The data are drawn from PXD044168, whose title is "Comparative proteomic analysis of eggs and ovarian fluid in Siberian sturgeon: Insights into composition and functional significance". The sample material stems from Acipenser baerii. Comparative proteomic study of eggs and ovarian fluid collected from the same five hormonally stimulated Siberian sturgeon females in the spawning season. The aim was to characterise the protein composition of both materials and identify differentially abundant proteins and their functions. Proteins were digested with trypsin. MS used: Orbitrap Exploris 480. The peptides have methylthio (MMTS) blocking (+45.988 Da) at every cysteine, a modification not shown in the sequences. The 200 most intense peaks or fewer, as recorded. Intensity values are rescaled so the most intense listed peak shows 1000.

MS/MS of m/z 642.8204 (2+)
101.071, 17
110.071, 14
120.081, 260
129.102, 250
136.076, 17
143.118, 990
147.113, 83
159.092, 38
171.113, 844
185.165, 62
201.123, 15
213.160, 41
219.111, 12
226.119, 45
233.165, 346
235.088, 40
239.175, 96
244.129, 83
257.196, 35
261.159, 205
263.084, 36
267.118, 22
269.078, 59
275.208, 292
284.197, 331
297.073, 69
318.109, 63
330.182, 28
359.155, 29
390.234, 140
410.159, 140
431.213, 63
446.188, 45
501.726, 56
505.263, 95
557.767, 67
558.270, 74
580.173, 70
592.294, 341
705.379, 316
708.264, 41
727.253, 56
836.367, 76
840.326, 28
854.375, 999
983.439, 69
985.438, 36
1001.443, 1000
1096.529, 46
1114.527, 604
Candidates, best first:
1) AVLFCLSDDKK | 0.99
PTMs: only the fixed ones
Formula: C56H93N13O17S2
Monoisotopic mass: 1283.6254 Da
Explained intensity: 91%
Cleavages seen: 9 of 10
Measured neutral mass: 1283.626 Da
Marked peaks: 120.08 is Imm-F | 129.10 is y1-H2O | 143.12 is a2 | 147.11 is y1 | 171.11 is b2 | 185.17 is int(VL-CO) | 201.12 is int(LS) | 213.16 is int(VL) | 233.17 is int(LF-CO) | 244.13 is int(DK) | 257.20 is y2-H2O | 261.16 is int(LF) | 269.08 is int(FC-CO) | 275.21 is y2 | 284.20 is b3 | 297.07 is int(FC) | 359.16 is int(DDK) | 390.23 is y3 | 410.16 is int(LFC) | 446.19 is int(SDDK) | 505.26 is y4 | 557.77 is y9^2 | 558.27 is y9^2 13C | 592.29 is y5 | 705.38 is y6 | 836.37 is y7-H2O | 854.38 is y7 | 983.44 is y8-H2O | 1001.44 is y8 | 1114.53 is y9